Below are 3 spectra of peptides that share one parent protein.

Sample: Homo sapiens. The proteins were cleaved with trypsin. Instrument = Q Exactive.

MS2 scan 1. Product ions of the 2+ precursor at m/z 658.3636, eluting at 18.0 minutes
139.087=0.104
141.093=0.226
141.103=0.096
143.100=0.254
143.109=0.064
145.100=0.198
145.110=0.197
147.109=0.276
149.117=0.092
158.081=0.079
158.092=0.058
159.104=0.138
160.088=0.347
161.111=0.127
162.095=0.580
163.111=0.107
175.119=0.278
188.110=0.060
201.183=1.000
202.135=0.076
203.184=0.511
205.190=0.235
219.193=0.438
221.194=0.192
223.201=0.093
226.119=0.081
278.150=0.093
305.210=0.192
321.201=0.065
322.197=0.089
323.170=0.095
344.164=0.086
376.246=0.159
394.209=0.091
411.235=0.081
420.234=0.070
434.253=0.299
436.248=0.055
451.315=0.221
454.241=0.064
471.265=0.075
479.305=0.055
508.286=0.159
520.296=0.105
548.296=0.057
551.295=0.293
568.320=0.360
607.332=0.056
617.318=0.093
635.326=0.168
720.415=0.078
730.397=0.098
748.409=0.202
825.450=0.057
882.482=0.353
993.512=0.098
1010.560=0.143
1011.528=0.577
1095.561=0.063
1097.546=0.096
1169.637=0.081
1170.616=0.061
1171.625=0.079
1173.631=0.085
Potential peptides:
  (itraq8)-EGGSLPPQAR (confidence 0.99)
Annotation:
m/z 568.32: y5
m/z 882.48: y9
m/z 434.25: b1
m/z 551.30: y5-NH3
m/z 175.12: y1
m/z 748.41: b5
m/z 305.21: cleaved tag
m/z 635.33: b4
m/z 520.30: a3
m/z 730.40: b5-H2O
m/z 323.17: int PPQ
m/z 617.32: b4-H2O
m/z 394.21: int PPQA
m/z 720.42: a5
m/z 471.27: y4
m/z 454.24: y4-NH3
m/z 158.09: y1-NH3
m/z 825.45: y8
m/z 548.30: b3
m/z 607.33: a4

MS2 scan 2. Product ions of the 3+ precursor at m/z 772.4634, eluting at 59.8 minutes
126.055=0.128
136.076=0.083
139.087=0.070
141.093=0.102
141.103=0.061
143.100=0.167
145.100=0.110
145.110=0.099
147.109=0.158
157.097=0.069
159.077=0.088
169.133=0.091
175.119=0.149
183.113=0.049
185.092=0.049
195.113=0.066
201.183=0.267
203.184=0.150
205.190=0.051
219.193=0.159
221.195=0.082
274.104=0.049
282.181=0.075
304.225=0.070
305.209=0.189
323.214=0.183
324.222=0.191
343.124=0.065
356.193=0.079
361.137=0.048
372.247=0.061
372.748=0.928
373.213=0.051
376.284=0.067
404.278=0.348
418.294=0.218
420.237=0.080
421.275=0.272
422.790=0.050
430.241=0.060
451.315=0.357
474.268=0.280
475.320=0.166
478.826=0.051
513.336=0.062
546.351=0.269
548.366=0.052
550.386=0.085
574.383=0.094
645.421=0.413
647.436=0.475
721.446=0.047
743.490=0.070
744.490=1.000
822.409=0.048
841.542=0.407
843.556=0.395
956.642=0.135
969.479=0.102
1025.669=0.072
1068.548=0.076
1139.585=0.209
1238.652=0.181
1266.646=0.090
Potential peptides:
  (itraq8)-IQVVVLSASDASPPPVK(itraq8) (confidence 0.99)
Annotation:
m/z 744.49: b4
m/z 372.75: y4++
m/z 647.44: y3
m/z 645.42: b3
m/z 841.54: y5
m/z 843.56: b5
m/z 451.32: y1
m/z 421.28: y5++
m/z 546.35: b2
m/z 418.29: b1
m/z 324.22: y3++
m/z 305.21: cleaved tag
m/z 956.64: b6
m/z 159.08: int SA
m/z 550.39: y2
m/z 1025.67: b7-H2O
m/z 157.10: int SP-CO
m/z 195.11: int PP
m/z 274.10: int ASD
m/z 185.09: int SP
m/z 361.14: int SASD
Probable second peptide in the scan: (itraq8)-VAVFFSNTPTR, 2+, precursor 771.93. Ions: y1 175.12, y4 474.27, b3 574.38, y7 822.41, y8 969.48, y9 1068.55, y10 1139.59

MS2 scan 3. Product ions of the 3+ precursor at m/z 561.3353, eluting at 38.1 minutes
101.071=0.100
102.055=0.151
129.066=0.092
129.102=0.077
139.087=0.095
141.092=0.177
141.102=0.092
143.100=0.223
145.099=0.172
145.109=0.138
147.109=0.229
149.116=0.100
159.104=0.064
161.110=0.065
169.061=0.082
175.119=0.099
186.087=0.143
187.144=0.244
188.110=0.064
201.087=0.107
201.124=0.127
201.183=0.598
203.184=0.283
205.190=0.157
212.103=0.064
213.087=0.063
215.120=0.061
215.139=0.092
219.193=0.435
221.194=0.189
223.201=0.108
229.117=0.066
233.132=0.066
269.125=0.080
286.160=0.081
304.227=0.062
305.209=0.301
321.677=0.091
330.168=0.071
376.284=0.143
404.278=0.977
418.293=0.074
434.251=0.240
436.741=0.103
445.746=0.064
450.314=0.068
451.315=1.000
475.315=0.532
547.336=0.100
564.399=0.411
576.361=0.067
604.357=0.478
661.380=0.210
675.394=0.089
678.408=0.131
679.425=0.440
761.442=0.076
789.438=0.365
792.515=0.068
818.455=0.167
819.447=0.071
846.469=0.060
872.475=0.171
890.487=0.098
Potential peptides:
  (itraq8)-VAEGQTLDLK(itraq8) (confidence 0.99)
Annotation:
m/z 451.32: y1
m/z 404.28: b1
m/z 475.32: b2
m/z 604.36: b3
m/z 679.43: y3
m/z 564.40: y2
m/z 789.44: b5
m/z 305.21: cleaved tag
m/z 187.14: int TL-CO
m/z 661.38: b4
m/z 872.48: b6-H2O
m/z 102.06: imm E
m/z 186.09: int GQ
m/z 376.28: a1
m/z 201.12: int LD-CO
m/z 201.09: int AE
m/z 101.07: imm Q
m/z 890.49: b6
m/z 215.14: int TL
m/z 761.44: a5
m/z 792.52: y4
m/z 576.36: a3
m/z 229.12: int LD

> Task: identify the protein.
Basement membrane-specific heparan sulfate proteoglycan core protein (HSPG2, P98160).